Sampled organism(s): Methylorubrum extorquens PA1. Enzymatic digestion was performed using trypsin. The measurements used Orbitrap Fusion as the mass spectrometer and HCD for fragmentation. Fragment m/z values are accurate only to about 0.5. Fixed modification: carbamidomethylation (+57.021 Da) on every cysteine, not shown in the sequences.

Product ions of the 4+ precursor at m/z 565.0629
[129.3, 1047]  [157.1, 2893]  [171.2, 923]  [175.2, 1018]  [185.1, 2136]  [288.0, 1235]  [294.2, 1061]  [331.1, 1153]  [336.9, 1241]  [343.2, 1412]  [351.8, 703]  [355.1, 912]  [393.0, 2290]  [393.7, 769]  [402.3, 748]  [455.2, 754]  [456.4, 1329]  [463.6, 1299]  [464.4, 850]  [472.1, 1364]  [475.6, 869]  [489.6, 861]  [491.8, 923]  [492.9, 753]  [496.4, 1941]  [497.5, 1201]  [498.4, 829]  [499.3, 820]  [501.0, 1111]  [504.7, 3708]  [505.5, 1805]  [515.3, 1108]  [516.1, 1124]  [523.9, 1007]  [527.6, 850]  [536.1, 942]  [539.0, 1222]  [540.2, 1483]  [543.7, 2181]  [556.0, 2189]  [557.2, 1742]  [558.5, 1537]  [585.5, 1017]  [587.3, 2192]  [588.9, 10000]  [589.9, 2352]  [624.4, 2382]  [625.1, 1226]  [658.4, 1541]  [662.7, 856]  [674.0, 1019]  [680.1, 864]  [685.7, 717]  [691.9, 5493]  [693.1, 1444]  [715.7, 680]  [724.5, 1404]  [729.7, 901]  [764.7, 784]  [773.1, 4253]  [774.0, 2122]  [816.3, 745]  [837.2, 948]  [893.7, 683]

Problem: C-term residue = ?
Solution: Arginine (R)

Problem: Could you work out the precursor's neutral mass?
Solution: It comes to 2256.222 Da, via (m/z − 1.00728) × 4.

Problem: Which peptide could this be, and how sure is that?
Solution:
* SPSEAIKPTVAPAPPEKPERR	near certain

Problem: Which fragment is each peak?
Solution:
588.9 y10²⁺
691.9 y19³⁺
773.1 y14²⁺
504.7 y8²⁺
157.1 a2 or y1-H2O
624.4 y11²⁺
185.1 b2
540.2 y4-NH3 or y9²⁺
343.2 y5²⁺
724.5 y13²⁺
472.1 b5
456.4 b9²⁺ or y7²⁺
331.1 y2
674.0 y12²⁺ or b14²⁺
837.2 y15²⁺
893.7 y16²⁺

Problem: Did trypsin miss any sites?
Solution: It contains 1, located after R20.

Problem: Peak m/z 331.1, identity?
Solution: The peak at m/z 331.1 belongs to y2, i.e. the last 2 residues (RR), charge 1+.

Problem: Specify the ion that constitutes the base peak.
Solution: m/z 588.9 is y10²⁺: the last 10 residues (PAPPEKPERR), charge 2+.

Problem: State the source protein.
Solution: Endolytic murein transglycosylase (mltG, A0A1P8QKY2), residues 28 to 48; the same sequence is also encoded elsewhere (other genes: 1).